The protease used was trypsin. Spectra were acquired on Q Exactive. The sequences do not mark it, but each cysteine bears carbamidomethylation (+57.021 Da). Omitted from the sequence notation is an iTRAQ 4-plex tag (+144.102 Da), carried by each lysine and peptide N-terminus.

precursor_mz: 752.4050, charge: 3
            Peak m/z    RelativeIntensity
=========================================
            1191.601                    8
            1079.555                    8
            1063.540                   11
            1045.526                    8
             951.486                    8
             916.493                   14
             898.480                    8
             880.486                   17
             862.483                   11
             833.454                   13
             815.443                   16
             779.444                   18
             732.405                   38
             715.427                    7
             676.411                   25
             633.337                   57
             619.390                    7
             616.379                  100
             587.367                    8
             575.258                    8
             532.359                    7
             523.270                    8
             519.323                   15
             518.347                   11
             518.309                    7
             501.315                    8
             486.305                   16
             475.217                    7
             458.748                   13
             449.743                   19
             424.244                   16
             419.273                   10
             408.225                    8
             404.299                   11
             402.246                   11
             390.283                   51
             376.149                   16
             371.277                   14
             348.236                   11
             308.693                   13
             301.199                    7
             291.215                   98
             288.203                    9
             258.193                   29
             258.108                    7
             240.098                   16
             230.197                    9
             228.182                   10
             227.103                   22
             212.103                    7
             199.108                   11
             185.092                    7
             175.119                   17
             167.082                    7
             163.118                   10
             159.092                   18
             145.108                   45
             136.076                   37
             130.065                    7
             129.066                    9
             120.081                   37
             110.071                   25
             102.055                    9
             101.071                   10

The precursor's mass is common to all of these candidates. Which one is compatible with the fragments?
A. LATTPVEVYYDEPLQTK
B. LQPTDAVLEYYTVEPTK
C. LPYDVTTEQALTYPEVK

C, namely LPYDVTTEQALTYPEVK.

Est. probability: 99%
Peak identities:
291.215: y1+
390.283: y2+
519.323: y3+
616.379: y4+
308.693: y4++
779.444: y5+
880.486: y6+
258.193: b1+
518.309: b3+
633.337: b4+
732.405: b5+
833.454: b6+
1063.540: b8+
1191.601: b9+
501.315: y3-H2O+
862.483: y6-H2O+
815.443: b6-H2O+
916.493: b7-H2O+
1045.526: b8-H2O+
230.197: a1+
199.108: int. PE-CO
227.103: int. PE
240.098: int. EQ-H2O
258.108: int. EQ
376.149: int. PYD
475.217: int. PYDV
101.071: Imm-Q
102.055: Imm-E
136.076: Imm-Y
145.108: whole tag